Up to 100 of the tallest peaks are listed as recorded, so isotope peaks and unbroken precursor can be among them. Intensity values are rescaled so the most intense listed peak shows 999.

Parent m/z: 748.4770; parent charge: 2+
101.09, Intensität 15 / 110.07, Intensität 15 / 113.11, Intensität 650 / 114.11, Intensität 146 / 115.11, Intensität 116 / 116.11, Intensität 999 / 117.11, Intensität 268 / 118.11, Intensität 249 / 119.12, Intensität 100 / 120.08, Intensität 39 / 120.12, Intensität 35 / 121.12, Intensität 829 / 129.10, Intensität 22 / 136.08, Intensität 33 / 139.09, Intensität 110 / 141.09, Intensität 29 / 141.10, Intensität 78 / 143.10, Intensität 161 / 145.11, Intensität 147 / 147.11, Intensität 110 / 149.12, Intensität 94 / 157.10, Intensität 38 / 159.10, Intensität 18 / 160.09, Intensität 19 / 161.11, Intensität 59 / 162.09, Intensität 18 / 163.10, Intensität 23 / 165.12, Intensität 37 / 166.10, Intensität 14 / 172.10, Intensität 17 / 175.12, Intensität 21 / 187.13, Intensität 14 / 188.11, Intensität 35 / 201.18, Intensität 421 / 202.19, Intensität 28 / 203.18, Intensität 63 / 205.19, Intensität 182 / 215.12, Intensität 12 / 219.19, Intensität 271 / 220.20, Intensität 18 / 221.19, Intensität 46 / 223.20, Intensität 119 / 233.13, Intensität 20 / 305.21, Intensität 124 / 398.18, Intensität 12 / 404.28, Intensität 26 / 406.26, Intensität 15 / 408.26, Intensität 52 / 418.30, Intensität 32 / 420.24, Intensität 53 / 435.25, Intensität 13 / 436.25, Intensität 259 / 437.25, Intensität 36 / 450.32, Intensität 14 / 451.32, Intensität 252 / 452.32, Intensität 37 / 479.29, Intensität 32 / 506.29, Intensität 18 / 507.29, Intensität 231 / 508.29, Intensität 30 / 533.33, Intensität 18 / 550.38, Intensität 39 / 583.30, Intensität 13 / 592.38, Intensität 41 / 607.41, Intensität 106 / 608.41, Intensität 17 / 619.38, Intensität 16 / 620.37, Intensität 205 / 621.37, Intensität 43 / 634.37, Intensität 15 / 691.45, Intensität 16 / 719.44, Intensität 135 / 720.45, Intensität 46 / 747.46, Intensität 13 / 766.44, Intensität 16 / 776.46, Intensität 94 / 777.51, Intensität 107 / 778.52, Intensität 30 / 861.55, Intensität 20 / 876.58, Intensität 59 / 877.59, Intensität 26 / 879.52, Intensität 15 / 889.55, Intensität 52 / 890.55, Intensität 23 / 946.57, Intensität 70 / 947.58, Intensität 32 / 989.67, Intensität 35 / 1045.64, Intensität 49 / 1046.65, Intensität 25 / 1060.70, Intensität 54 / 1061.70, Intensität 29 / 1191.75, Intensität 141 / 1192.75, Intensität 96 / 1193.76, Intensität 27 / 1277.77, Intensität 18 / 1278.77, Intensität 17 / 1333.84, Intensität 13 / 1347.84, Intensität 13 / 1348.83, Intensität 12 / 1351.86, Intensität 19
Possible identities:
1. [iTRAQ8plex]-MALVGLGVK[iTRAQ8plex] - almost certain, 99%
Formula: C54[13C]14H122N16[15N]2O16S
Calculated mass: 1494.9417 Da
Mass error: -1.5 ppm
Matched intensity: 66%
Bonds covered: 8 of 8
Fragment matches: 113.11 reporter ion, 114.11 reporter ion, 115.11 reporter ion, 116.11 reporter ion, 117.11 reporter ion, 118.11 reporter ion, 119.12 reporter ion, 120.12 reporter ion, 121.12 reporter ion, 305.21 intact tag, 408.26 a1, 436.25 b1, 437.25 b1 13C, 451.32 y1, 452.32 y1 13C, 479.29 a2, 507.29 b2, 508.29 b2 13C, 550.38 y2, 592.38 a3, 607.41 y3, 608.41 y3 13C, 620.37 b3, 621.37 b3 13C, 691.45 a4, 719.44 b4, 720.45 b4 13C, 776.46 b5, 777.51 y5, 778.52 y5 13C, 861.55 a6, 876.58 y6, 877.59 y6 13C, 889.55 b6, 890.55 b6 13C, 946.57 b7, 947.58 b7 13C, 989.67 y7, 1045.64 b8, 1046.65 b8 13C, 1060.70 y8, 1061.70 y8 13C

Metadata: The sample analysed here came from Acanthochromis polyacanthus. Sample details: material: whole brain; time: juvenile, 5 weeks old; extract: protein, tryptic peptides, SCX fractionated; mixed channels: control and elevated CO2 (short-term, long-term, inter-generational) for sensitive and tolerant parental phenotypes. Digestion protease: trypsin. Which instrument? Q Exactive HF.